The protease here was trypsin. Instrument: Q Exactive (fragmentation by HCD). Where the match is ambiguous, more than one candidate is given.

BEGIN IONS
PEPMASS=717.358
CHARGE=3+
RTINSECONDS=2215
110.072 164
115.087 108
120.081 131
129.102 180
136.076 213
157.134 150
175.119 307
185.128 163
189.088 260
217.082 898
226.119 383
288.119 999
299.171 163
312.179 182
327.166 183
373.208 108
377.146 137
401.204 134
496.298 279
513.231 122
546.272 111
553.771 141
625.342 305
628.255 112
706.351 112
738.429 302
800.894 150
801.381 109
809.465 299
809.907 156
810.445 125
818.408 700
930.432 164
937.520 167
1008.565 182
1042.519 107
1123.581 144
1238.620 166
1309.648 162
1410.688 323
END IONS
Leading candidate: SEALNPQTADDAQALEALHR (almost certain)
PTMs: none; Chemical formula: C89H144N28O34; Matched intensity: 79%; Cleavages seen: 16 of 19; Neutral mass: 2149.052 Da; Residues the ladder does not order: S1-E2, P6-Q7, A17-L18
Ion assignments: 110.072 = Imm-H, 157.134 = AL-CO internal, 175.119 = y1, 185.128 = AL internal, 189.088 = a2, 217.082 = b2, 226.119 = PQ internal, 288.119 = b3, 299.171 = ALN internal, 312.179 = y2, 327.166 = PQT internal, 373.208 = a4, 401.204 = b4, 496.298 = y4, 513.231 = PQTAD internal, 625.342 = y5, 628.255 = PQTADD internal, 738.429 = y6, 809.465 = y7, 818.408 = y15(2+), 937.520 = y8, 1008.565 = y9, 1123.581 = y10, 1238.620 = y11, 1309.648 = y12, 1410.688 = y13